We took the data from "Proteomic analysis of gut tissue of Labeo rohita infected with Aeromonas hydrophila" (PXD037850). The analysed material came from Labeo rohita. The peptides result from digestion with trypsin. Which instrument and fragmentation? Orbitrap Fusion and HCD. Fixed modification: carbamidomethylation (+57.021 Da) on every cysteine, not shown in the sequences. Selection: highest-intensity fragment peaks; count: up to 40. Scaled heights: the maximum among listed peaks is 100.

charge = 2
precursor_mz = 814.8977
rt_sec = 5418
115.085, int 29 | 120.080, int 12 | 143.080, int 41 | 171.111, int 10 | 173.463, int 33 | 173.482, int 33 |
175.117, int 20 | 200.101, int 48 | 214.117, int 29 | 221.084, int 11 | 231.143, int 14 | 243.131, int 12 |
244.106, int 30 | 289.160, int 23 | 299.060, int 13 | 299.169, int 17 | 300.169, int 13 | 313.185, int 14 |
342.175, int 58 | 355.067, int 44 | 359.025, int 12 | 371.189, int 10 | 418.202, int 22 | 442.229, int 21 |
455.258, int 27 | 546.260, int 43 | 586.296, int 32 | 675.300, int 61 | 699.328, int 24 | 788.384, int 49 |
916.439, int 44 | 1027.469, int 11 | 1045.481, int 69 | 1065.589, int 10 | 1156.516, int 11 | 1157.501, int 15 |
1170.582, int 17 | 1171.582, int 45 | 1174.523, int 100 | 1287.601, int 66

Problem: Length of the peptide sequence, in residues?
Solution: Number of residues: 13.

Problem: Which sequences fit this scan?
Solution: [Carbamyl]-VAQLEEQLEQENR (90%)

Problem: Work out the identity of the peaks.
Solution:
y1: 175.12
y2: 289.16
y3: 418.20
y4: 546.26
y5: 675.30
y6: 788.38
y7: 916.44
y8: 1045.48
y9: 1174.52
y10: 1287.60
b1: 143.08
b2: 214.12
b3: 342.18
b4: 455.26
y8-18: 1027.47
y9-18: 1156.52
y9-17: 1157.50
y11-18^2: 699.33
a1: 115.09
int(AQ): 200.10
int(LE): 243.13
int(AQL): 313.19
int(QLE): 371.19
int(AQLE): 442.23

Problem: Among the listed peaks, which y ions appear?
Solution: y1, y2, y3, y4, y5, y6, y7, y8, y9 and y10.